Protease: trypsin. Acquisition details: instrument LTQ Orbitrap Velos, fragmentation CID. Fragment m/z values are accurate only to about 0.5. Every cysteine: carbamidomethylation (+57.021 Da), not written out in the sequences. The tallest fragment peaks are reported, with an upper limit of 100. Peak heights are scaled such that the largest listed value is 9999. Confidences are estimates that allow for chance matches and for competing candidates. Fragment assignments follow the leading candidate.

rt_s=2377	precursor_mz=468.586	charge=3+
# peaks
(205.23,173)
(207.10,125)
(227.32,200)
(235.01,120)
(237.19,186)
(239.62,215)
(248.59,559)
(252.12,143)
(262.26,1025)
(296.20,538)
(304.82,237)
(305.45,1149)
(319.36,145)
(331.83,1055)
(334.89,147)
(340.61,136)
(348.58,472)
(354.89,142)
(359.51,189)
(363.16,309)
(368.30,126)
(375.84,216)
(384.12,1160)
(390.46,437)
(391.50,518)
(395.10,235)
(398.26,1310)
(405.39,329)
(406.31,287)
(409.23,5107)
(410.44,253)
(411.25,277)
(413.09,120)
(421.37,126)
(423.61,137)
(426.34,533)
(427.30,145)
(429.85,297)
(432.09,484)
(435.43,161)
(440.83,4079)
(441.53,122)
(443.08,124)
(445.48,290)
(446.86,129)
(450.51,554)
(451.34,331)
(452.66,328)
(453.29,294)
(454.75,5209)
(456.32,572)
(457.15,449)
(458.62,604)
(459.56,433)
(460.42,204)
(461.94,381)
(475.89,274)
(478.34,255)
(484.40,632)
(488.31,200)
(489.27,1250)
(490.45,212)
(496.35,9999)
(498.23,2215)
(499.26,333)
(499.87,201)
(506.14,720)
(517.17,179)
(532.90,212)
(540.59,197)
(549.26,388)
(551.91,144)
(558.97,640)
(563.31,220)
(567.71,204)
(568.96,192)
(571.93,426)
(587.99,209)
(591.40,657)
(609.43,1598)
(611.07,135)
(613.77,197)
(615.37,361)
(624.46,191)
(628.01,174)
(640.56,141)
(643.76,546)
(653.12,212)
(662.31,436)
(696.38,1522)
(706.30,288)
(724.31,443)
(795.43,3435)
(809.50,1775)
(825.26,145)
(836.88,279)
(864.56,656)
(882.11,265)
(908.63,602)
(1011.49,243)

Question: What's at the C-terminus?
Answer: Arginine (R)

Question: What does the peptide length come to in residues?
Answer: The peptide has 13 residues.

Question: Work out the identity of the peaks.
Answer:
y2 +SR	262.26
y3 +F	409.23
y4 +S	496.35
y5 +L	609.43
y5²⁺	305.45
b8	795.43
b8²⁺	398.26
b9 +L	908.63
b9²⁺	454.75
b10²⁺ +S	498.23
b11²⁺ +F	571.93
y4-H2O	478.34
y5-H2O	591.40
y6-H2O²⁺	331.83
b10-H2O²⁺	489.27

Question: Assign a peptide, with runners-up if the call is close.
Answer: VGLHGPYALSFSR
Probability correct: 99%

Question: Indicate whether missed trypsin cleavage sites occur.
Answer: Zero.

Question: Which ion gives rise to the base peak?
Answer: Identity of m/z 496.35: y4 - the last 4 residues (SFSR), charge 1+.

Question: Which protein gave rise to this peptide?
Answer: rhamnogalacturonan endolyase (BN1723_003773, A0A0G4M9T4), residues 272 to 284; it is shared, with other genes numbering 1.